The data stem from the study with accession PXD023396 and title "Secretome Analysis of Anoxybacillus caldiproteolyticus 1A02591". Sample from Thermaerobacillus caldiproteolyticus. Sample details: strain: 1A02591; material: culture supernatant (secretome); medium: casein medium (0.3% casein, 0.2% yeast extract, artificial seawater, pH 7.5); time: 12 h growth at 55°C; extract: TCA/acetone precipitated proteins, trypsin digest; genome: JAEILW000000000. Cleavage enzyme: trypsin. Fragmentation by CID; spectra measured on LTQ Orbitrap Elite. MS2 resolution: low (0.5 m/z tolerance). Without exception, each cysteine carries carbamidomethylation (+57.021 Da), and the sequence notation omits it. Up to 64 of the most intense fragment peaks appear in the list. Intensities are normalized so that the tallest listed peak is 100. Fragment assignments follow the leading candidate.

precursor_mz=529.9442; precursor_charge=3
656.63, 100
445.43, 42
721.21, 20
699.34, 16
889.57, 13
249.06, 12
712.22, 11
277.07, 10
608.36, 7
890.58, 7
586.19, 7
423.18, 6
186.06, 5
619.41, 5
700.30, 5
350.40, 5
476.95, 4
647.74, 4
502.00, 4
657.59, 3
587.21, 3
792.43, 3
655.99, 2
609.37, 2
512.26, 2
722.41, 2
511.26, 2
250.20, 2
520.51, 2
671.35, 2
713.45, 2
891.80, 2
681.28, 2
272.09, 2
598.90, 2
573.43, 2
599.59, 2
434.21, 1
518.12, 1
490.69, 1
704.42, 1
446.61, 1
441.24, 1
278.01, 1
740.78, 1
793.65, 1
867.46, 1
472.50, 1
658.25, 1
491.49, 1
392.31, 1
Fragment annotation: 656.63 -> y12(2+); 445.43 -> y8(2+); 721.21 -> y13(2+) or b13(2+); 699.34 -> b6; 889.57 -> y8; 249.06 -> a2; 277.07 -> b2; 608.36 -> y5; 890.58 -> y8 M+1; 586.19 -> b5; 700.30 -> b6 M+1; 350.40 -> b6(2+); 502.00 -> y9(2+); 587.21 -> b5 M+1; 792.43 -> y7; 655.99 -> b12-18(2+); 609.37 -> y5 M+1
Suggested sequence: FEN(+0.98)GHLPAIYNALK
Reliability: 98%
Competing matches: nothing close
Modifications: deamidation on N3
Calculated monoisotopic mass: 1586.8093 Da
Intensity explained: 76%
Cleavages seen: 5 of 13
Source protein: ATP synthase subunit beta (atpD, A0A7V9Z5L1)
Species: Thermaerobacillus caldiproteolyticus